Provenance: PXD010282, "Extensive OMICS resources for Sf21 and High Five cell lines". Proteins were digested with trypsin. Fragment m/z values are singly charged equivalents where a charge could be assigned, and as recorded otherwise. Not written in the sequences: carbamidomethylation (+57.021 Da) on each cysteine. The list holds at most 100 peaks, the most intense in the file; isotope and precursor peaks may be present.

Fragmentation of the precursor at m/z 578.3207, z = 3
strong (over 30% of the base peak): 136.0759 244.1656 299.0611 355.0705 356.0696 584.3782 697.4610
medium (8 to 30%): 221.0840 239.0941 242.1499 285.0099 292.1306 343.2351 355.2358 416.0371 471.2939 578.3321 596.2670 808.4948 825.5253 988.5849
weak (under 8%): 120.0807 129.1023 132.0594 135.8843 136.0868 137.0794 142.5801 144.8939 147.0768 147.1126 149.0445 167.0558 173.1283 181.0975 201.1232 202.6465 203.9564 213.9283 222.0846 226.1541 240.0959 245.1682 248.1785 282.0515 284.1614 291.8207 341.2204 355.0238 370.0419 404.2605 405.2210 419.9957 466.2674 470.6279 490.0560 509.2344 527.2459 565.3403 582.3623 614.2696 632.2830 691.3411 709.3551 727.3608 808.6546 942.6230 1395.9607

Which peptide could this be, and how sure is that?
LSTAGDSLYQILQVPK (almost certain, 99%)

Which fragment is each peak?
147.1126 (y1), 244.1656 (y2), 343.2351 (y3), 471.2939 (y4), 584.3782 (y5), 697.4610 (y6), 825.5253 (y7), 988.5849 (y8), 201.1232 (b2), 632.2830 (b7), 129.1023 (y1-H2O), 226.1541 (y2-H2O), 808.4948 (y7-NH3), 284.1614 (b3-H2O), 527.2459 (b6-H2O), 727.3608 (b8-H2O), 173.1283 (a2), 242.1499 (internal-QI), 292.1306 (internal-YQ), 341.2204 (internal-LQV), 355.2358 (internal-QIL), 136.0759 (imm. Y), 137.0794 (imm. Y M+1), 245.1682 (y2 M+1)

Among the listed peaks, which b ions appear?
b2 and b7.

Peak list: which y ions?
y1, y2, y3, y4, y5, y6, y7 and y8.

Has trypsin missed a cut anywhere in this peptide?
It has none.